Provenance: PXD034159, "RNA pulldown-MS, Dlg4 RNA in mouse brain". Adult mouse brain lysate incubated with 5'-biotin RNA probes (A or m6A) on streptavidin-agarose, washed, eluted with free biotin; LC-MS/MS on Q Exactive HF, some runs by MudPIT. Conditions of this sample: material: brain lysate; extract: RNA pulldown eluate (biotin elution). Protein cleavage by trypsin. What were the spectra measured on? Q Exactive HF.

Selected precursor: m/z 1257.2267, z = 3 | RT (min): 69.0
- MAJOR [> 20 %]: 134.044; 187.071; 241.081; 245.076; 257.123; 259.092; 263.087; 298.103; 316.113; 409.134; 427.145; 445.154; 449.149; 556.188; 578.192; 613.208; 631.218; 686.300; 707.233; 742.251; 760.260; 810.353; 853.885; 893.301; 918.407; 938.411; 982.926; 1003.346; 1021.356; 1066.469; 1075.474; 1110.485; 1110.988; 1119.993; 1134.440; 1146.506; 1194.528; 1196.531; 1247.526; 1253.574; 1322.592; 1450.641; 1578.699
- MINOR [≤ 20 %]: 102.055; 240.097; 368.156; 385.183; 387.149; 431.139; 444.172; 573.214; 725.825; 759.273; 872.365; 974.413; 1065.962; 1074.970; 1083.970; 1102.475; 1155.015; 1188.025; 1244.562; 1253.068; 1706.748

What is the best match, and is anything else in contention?
AAC(cam)EQLHQQQQQQQEETTAATLLLQGEEEGEED
P(correct): 0.99

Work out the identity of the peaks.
{"immonium E": 102.055, "y1": 134.044, "GE internal": 187.071, "EE-H2O internal": 241.081, "y2-H2O": 245.076, "QQ internal": 257.123, "EE internal": 259.092, "y2": 263.087, "GEE-H2O internal": 298.103, "GEE internal": 316.113, "QQQ internal": 385.183, "QEE internal": 387.149, "y4-H2O": 431.139, "QGEE internal": 444.172, "GEEE internal": 445.154, "y4": 449.149, "y5": 578.192, "y6": 707.233, "b12^2+": 725.825, "b7": 810.353, "b14^2+": 853.885, "y8": 893.301, "b15^2+": 918.407, "b8": 938.411, "b16-NH3^2+": 974.413, "b16^2+": 982.926, "y9-H2O": 1003.346, "y9": 1021.356, "b9": 1066.469, "b18-H2O^2+": 1074.970, "b18-H2O^2+ 13C": 1075.474, "b18^2+": 1083.970, "b19-H2O^2+": 1110.485, "b19-NH3^2+": 1110.988, "y10": 1134.440, "b20-NH3^2+": 1146.506, "b20^2+": 1155.015, "b10": 1194.528, "b21-H2O^2+": 1196.531, "y11": 1247.526, "b22-H2O^2+": 1253.068, "b22-H2O^2+ 13C": 1253.574, "b11": 1322.592, "b12": 1450.641, "b13": 1578.699, "b14": 1706.748}

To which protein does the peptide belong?
Transcriptional activator protein Pur-alpha (Pura, P42669), residues 289 to 321.

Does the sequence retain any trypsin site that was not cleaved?
Missed sites: 0.

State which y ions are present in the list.
y1, y2, y4, y5, y6, y8, y9, y10 and y11.